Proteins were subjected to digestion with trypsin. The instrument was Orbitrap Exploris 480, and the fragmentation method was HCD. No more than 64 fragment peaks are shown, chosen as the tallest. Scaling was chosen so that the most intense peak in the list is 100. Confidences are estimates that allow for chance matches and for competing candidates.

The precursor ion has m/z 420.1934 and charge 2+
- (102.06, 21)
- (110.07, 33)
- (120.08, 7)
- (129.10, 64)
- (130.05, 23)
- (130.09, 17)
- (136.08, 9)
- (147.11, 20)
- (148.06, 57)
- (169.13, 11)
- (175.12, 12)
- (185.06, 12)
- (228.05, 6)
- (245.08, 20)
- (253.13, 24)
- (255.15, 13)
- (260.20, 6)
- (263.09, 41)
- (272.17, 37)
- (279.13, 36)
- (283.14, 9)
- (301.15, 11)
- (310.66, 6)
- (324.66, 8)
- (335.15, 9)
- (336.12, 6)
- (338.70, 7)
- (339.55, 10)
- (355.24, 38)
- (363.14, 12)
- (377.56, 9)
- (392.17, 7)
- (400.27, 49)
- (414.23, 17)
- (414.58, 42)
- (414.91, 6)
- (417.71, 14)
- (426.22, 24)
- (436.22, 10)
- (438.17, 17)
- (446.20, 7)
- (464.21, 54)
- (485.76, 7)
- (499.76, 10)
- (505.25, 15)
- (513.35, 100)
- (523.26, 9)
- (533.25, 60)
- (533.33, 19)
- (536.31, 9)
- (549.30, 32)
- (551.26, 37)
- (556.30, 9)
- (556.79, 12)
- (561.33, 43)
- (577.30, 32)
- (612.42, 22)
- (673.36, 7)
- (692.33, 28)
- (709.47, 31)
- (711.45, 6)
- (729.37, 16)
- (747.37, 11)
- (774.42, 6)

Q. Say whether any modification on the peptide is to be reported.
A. None to report.

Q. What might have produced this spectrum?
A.
1. KGDYIDE: 90%

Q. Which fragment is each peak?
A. [(102.06, "immonium E"), (130.05, "y1-H2O"), (136.08, "immonium Y"), (148.06, "y1"), (245.08, "y2-H2O"), (263.09, "y2"), (283.14, "b3-H2O"), (301.15, "b3"), (336.12, "int GDY"), (436.22, "a4"), (446.20, "b4-H2O"), (464.21, "b4"), (549.30, "a5"), (577.30, "b5"), (692.33, "b6")]

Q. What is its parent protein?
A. sulfate adenylyltransferase (SAMN02745218_02692, A0A1M5D1D0, Desulfofundulus australicus), residues 237 to 243 (other genes whose proteins hold it: 2).

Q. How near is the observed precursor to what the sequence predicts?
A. The theoretical m/z is 420.1927, which gives an error of +1.6 ppm.

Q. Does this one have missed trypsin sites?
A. Missed cleavages: 1; C-terminal to K1.